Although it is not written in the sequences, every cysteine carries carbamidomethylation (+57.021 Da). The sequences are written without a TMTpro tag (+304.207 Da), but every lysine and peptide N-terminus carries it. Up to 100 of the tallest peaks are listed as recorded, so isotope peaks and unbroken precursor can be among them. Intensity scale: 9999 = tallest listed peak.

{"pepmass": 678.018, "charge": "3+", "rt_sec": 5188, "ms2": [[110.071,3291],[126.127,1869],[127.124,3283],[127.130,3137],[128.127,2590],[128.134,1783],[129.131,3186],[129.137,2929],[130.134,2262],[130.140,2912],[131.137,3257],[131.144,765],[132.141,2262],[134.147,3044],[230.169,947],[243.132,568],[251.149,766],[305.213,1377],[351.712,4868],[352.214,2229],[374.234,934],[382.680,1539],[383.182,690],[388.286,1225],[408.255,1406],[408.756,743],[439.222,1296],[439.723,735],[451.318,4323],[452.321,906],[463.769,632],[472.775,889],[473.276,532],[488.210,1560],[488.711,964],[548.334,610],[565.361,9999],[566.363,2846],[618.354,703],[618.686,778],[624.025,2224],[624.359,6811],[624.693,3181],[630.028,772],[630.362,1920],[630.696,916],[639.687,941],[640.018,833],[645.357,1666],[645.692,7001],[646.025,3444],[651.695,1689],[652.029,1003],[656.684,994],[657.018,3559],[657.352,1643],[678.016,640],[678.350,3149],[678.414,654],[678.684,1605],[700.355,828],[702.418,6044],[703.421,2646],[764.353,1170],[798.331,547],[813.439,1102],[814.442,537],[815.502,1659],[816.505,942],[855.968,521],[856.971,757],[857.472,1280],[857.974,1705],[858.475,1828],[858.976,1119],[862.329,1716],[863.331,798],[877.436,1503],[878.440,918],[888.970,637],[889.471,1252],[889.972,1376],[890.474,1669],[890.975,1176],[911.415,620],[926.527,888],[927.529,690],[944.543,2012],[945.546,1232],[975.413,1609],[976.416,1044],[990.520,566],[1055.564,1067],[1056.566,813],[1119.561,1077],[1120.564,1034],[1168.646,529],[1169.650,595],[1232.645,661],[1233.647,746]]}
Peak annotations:
565.361 y2
702.418 y3
351.712 y3(2+)
451.318 y1
110.071 imm. H
127.124 reporter
131.137 reporter
129.131 reporter
127.130 reporter
134.147 reporter
129.137 reporter
130.140 reporter
566.363 y2 isotope
703.421 y3 isotope
128.127 reporter
130.134 reporter
132.141 reporter
352.214 y3(2+) isotope
944.543 y5
126.127 reporter
128.134 reporter
862.329 b4
645.357 prec-H3PO4(3+)
815.502 y4
975.413 b5
877.436 b5-H3PO4
408.255 y4(2+)
305.213 whole tag
945.546 y5 isotope
764.353 b4-H3PO4
1119.561 b7-H3PO4
976.416 b5 isotope
1120.564 b7-H3PO4 isotope
656.684 prec-CH4SO(3+)
816.505 y4 isotope
878.440 b5-H3PO4 isotope
452.321 y1 isotope
472.775 y5(2+)
926.527 y5-H2O
863.331 b4 isotope
251.149 int LH
131.144 reporter
1233.647 b8-H3PO4 isotope
408.756 y4(2+) isotope
927.529 y5-H2O isotope
1232.645 b8-H3PO4
678.016 prec(3+)
463.769 y5-H2O(2+)
911.415 b5-CH4SO
548.334 y2-NH3
243.132 int IE
990.520 b6-H3PO4
798.331 b4-CH4SO
473.276 y5(2+) isotope
Possible identities: {"S(ph)M(ox)ENLIELHNK": "almost certain"}
Chemical formula: C72[13C]14H145N18[15N]4O29PS; Theoretical neutral mass: 2031.0357 Da; Cleavages seen: 7 of 10; Residues whose order the peaks leave open: S1-N4

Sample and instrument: Experimental condition: fraction: 6. The peptides come from proteins digested with trypsin. Fragmentation method: HCD.